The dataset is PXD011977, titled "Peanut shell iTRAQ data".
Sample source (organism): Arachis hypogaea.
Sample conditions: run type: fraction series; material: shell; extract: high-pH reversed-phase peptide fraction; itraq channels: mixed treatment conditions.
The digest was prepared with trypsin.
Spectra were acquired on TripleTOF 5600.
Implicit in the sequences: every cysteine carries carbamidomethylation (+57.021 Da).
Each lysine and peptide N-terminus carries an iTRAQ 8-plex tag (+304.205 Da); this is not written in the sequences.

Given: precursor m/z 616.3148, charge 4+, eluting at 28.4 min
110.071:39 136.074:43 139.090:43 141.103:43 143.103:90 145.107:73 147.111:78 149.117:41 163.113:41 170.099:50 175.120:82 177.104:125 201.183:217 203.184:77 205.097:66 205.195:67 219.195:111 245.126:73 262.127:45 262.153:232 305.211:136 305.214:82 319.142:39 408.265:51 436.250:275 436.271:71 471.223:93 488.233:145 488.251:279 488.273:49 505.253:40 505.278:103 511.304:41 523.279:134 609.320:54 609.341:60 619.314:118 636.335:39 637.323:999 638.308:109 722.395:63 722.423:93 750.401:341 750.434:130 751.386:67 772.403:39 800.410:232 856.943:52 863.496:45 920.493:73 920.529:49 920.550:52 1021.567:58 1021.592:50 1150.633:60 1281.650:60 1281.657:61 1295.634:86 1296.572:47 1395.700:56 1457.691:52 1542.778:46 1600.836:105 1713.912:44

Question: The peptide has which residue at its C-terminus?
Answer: Arginine, written R.

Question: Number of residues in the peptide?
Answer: 16 residues in total.

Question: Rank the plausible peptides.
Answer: MSNLIGFNMETKPESR
ID confidence: 0.99

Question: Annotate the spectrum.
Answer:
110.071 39 n/a
136.074 43 n/a
139.090 43 n/a
141.103 43 n/a
143.103 90 n/a
145.107 73 n/a
147.111 78 n/a
149.117 41 n/a
163.113 41 n/a
170.099 50 n/a
175.120 82 y(1)
177.104 125 internal GF-CO
201.183 217 n/a
203.184 77 n/a
205.097 66 internal GF
205.195 67 n/a
219.195 111 n/a
245.126 73 y(2)-NH3
262.127 45 n/a
262.153 232 y(2)
305.211 136 tag ion
305.214 82 n/a
319.142 39 internal GFN
408.265 51 a(1)
436.250 275 b(1)
436.271 71 n/a
471.223 93 y(4)-NH3
488.233 145 n/a
488.251 279 y(4)
488.273 49 n/a
505.253 40 n/a
505.278 103 b(2)-H2O
511.304 41 y(6)^2
523.279 134 b(2)
609.320 54 n/a
609.341 60 y(13)^3
619.314 118 b(3)-H2O
636.335 39 n/a
637.323 999 b(3)
638.308 109 n/a
722.395 63 n/a
722.423 93 n/a
750.401 341 b(4)
750.434 130 n/a
751.386 67 n/a
772.403 39 n/a
800.410 232 y(11)^2
856.943 52 y(12)^2
863.496 45 b(5)
920.493 73 n/a
920.529 49 b(6)
920.550 52 y(5)
1021.567 58 n/a
1021.592 50 y(6)
1150.633 60 y(7)
1281.650 60 n/a
1281.657 61 y(8)
1295.634 86 b(9)-NH3
1296.572 47 n/a
1395.700 56 y(9)
1457.691 52 n/a
1542.778 46 b(11)
1600.836 105 n/a
1713.912 44 n/a